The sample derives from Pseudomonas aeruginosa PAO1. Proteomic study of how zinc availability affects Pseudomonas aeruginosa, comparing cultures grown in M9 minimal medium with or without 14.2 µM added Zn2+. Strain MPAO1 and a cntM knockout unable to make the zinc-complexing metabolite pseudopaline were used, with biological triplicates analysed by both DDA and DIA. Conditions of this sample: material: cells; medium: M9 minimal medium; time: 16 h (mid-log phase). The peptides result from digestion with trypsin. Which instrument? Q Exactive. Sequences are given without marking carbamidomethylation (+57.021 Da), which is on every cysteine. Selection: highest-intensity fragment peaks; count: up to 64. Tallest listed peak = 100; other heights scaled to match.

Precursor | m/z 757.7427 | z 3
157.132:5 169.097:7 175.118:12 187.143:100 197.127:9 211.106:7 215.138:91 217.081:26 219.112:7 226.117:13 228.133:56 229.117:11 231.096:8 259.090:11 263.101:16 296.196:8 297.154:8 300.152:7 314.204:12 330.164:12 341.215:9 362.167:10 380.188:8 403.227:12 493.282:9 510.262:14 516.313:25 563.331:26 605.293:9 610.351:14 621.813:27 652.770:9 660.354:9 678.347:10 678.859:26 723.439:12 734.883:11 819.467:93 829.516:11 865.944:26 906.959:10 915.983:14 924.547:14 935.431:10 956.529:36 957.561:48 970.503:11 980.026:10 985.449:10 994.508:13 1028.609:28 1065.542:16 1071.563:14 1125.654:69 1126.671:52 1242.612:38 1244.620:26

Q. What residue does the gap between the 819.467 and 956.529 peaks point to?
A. gap=137.062; residue=histidine (H); residue mass=137.059

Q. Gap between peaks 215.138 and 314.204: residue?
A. Difference 99.066, in line with valine (V) (residue mass 99.068).

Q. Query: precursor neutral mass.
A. 2270.206 Da; that is (m/z − 1.00728) times 3.

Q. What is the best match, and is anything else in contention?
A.
- TLVQVFDLLGNDHPLVTAYR | 0.99

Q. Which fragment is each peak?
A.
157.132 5 ?
169.097 7 ?
175.118 12 y1
187.143 100 a2
197.127 9 b2-18
211.106 7 ?
215.138 91 b2
217.081 26 ?
219.112 7 ?
226.117 13 ?
228.133 56 int VQ
229.117 11 int DL
231.096 8 ?
259.090 11 ?
263.101 16 int FD
296.196 8 b3-18
297.154 8 ?
300.152 7 ?
314.204 12 b3
330.164 12 ?
341.215 9 int LVQ
362.167 10 int VFD
380.188 8 ?
403.227 12 ?
493.282 9 ?
510.262 14 y4
516.313 25 ?
563.331 26 ?
605.293 9 ?
610.351 14 ?
621.813 27 y11^2
652.770 9 ?
660.354 9 ?
678.347 10 y12^2
678.859 26 ?
723.439 12 ?
734.883 11 y13^2
819.467 93 y7
829.516 11 ?
865.944 26 y15^2
906.959 10 y16-17^2
915.983 14 ?
924.547 14 ?
935.431 10 ?
956.529 36 y8
957.561 48 ?
970.503 11 y17-18^2
980.026 10 ?
985.449 10 ?
994.508 13 ?
1028.609 28 ?
1065.542 16 ?
1071.563 14 y9
1125.654 69 ?
1126.671 52 ?
1242.612 38 y11
1244.620 26 ?